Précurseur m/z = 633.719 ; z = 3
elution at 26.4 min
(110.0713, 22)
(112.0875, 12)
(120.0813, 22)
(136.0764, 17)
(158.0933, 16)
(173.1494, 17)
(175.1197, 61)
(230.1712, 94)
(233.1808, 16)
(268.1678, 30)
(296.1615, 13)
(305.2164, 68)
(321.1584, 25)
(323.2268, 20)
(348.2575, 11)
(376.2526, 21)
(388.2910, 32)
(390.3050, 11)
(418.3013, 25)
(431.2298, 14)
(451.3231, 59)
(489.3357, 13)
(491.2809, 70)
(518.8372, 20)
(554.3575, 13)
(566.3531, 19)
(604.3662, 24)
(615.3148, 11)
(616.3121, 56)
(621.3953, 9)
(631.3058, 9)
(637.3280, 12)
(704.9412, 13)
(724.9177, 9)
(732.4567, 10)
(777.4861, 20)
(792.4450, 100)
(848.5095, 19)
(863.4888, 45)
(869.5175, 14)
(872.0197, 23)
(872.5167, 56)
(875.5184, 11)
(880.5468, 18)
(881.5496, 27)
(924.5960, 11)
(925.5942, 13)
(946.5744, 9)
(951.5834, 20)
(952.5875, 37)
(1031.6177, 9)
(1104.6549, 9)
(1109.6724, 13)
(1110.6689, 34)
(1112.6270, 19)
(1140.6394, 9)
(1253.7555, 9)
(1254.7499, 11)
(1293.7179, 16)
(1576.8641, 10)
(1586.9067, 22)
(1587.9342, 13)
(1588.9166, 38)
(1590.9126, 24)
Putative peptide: (tmtpro)-ADIK(tmtpro)APEDK(tmtpro) [firm]
Modifications: a TMTpro tag on the N-terminus, a TMTpro tag on K4 and a TMTpro tag on K9
Elemental formula: C66[13C]21H146N14[15N]6O25
Calculated monoisotopic mass: 1898.1295 Da
Explained intensity: 31%
Cleavages seen: 7 of 8
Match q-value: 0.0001
Matched peaks: 451.3231 is y1; 566.3531 is y2; 792.4450 is y4; 863.4888 is y5; 704.9412 is y7^2; 376.2526 is b1; 491.2809 is b2; 604.3662 is b3; 518.8372 is b4^2; 554.3575 is b5^2; 724.9177 is b8^2; 348.2575 is a1; 732.4567 is int DIK(tmtpro)A; 305.2164 is whole tag

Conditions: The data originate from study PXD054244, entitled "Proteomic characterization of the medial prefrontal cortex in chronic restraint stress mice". Organism of origin: Mus musculus. Conditions of this sample: material: medial prefrontal cortex. Digestion enzyme: trypsin. The data come from Orbitrap Fusion Lumos.